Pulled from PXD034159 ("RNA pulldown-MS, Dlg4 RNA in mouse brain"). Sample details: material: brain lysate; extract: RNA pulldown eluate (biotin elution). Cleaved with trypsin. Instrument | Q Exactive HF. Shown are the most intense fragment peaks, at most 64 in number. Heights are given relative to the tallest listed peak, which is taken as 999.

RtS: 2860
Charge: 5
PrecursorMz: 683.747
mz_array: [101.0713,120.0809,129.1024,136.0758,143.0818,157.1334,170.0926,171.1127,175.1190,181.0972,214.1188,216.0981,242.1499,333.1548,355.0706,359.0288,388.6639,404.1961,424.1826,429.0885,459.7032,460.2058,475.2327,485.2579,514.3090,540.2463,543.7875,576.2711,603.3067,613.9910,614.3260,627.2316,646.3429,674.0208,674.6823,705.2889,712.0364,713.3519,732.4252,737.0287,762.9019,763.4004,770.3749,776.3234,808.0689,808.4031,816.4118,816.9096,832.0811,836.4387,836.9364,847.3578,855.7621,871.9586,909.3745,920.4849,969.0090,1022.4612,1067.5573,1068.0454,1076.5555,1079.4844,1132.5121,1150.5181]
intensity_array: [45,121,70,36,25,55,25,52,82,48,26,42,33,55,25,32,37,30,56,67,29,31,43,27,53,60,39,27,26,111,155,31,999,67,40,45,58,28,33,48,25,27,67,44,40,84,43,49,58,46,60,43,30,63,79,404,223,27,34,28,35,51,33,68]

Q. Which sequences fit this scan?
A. FGQAATM[+15.9949]EGIGAIGGTPPAFNRPAPGAEFAPNKR
Reliability: 99%

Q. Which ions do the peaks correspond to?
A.
175.1190,y1
514.3090,y4
543.7875,y10++
762.9019,y14++
836.4387,y15++
871.9586,y16++
920.4849,y17++
613.9910,y17+++
969.0090,y18++
646.3429,y18+++
1076.5555,y21++
333.1548,b3
404.1961,b4
475.2327,b5
909.3745,b9
1022.4612,b10
1079.4844,b11
1150.5181,b12
1067.5573,y21-H2O++
1068.0454,y21-NH3++
1132.5121,b12-H2O
143.0818,int(AA)
171.1127,int(GI)
216.0981,int(GGT)
242.1499,int(IGA)
101.0713,immonium Q
120.0809,immonium F
614.3260,y17+++ isotope
763.4004,y14++ isotope
836.9364,y15++ isotope

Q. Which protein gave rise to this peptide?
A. Non-POU domain-containing octamer-binding protein (Nono, Q99K48), residues 437 to 470.

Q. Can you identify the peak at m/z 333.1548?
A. The identity of the m/z 333.1548 peak is b3: the first 3 residues (FGQ), charge 1+.

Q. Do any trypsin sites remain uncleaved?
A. The missed-cleavage count is 1, with no cut after K33.